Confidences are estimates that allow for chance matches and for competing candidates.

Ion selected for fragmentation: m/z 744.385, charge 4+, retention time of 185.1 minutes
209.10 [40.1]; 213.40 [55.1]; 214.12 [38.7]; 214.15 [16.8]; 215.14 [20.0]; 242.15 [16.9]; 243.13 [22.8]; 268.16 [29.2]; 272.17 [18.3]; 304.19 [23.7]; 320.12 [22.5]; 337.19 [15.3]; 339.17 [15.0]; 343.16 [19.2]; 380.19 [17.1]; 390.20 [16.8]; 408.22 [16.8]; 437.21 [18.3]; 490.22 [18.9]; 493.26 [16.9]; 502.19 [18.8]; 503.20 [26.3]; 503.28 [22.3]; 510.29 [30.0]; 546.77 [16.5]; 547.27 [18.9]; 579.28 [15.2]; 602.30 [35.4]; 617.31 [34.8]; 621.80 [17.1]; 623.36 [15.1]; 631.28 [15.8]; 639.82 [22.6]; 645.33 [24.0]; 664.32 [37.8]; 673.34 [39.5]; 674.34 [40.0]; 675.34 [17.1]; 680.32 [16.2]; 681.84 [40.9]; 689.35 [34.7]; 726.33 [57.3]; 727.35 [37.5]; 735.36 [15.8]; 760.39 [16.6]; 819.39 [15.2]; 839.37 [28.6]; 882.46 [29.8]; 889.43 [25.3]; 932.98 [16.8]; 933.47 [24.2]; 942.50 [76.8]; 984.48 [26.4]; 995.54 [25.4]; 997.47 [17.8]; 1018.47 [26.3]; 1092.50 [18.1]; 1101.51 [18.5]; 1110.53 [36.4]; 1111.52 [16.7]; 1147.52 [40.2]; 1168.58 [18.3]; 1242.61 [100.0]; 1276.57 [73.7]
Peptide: HALDAHQHSIPAVLEIPSKEHPYDAAK (confidence 0.90)
Mods: none
Theoretical neutral mass: 2973.5097 Da
Intensity explained: 26%
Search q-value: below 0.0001
Source protein: V-type proton ATPase subunit F (ATP6V1F, A0A2R8MRP9)
Precursor neutral mass: 2973.511 Da
Fragment annotation:
  1242.61 y11
  209.10 b2
  664.32 y6
  1110.53 b10
  689.35 b13^2
  510.29 int PAVLE
  268.16 int PAV
  639.82 b12^2
  490.22 b9-18^2
  547.27 b10-17^2
  437.21 b4
  621.80 y11^2
  932.98 y17^2
  546.77 b10-18^2
  579.28 int PSKEH

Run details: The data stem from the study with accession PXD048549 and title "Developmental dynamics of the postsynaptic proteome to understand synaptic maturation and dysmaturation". The study's record names Callithrix jacchus and Mus musculus. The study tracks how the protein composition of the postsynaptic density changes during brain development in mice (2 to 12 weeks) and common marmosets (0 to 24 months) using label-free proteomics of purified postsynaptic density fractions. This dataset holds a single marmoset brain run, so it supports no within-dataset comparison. Protein digestion was performed with trypsin. Instrument: Q Exactive HF-X, HCD.